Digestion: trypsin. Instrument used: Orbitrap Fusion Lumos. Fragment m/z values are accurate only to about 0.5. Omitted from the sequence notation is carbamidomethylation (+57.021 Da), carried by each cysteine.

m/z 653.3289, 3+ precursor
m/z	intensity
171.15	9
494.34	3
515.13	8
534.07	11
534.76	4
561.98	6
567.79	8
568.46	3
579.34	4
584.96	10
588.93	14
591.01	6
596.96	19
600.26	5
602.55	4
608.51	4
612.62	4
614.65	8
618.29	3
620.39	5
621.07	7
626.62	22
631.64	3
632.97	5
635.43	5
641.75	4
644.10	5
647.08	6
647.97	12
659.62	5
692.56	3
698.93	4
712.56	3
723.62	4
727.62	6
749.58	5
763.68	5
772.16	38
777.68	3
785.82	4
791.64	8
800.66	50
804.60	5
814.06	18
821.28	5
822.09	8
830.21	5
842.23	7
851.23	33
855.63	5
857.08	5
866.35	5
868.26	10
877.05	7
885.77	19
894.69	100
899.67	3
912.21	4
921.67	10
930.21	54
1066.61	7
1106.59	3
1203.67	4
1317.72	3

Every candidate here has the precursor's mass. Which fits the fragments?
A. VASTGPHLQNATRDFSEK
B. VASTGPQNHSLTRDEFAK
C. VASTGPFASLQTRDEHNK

Option: B; peptide: VASTGPQNHSLTRDEFAK. Match counts for b and y ions: 11 for A, 17 for B and 9 for C.

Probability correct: 99%
Fragment assignments: [(171.15, "b2"), (494.34, "y4"), (515.13, "y13(3+)"), (534.07, "y9(2+) or y14(3+)"), (567.79, "y15(3+)"), (596.96, "y16(3+)"), (602.55, "y10(2+)"), (614.65, "y17-H2O(3+) or y17-NH3(3+)"), (659.62, "y11(2+)"), (772.16, "y13(2+)"), (791.64, "y14-H2O(2+)"), (800.66, "y14(2+)"), (851.23, "y15(2+)"), (866.35, "y7"), (885.77, "y16-H2O(2+) or y16-NH3(2+)"), (894.69, "y16(2+)"), (930.21, "y17(2+)"), (1066.61, "y9"), (1203.67, "y10"), (1317.72, "y11")]